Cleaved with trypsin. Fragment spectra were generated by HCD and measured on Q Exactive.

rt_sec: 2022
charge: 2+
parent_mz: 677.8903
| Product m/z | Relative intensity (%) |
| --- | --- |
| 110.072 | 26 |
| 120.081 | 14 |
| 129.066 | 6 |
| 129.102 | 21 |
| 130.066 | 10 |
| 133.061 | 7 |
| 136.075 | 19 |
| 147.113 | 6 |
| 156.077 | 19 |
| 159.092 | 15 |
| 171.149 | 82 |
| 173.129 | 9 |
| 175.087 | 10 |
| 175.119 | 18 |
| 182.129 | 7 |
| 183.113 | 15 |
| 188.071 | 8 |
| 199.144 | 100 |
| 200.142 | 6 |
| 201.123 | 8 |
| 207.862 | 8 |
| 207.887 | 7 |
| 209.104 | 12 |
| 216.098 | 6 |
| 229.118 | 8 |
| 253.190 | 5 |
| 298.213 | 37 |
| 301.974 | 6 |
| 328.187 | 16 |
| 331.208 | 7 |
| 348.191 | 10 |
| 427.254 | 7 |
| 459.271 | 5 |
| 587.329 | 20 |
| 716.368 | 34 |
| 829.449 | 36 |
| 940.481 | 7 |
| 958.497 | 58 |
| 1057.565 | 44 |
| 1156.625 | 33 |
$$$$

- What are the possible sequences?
  * VVVVEIEQQGVR, very high

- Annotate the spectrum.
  [(175.12, "y1"), (331.21, "y3"), (459.27, "y4"), (587.33, "y5"), (716.37, "y6"), (829.45, "y7"), (958.50, "y8"), (1057.57, "y9"), (1156.63, "y10"), (199.14, "b2"), (298.21, "b3"), (940.48, "y8-H2O"), (171.15, "a2"), (201.12, "internal-VE-CO"), (229.12, "internal-VE"), (328.19, "internal-VVE"), (427.25, "internal-VVVE")]

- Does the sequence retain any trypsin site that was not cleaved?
  None present.

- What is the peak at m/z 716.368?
  m/z 716.368 = y6; the last 6 residues (EQQGVR), charge 1+.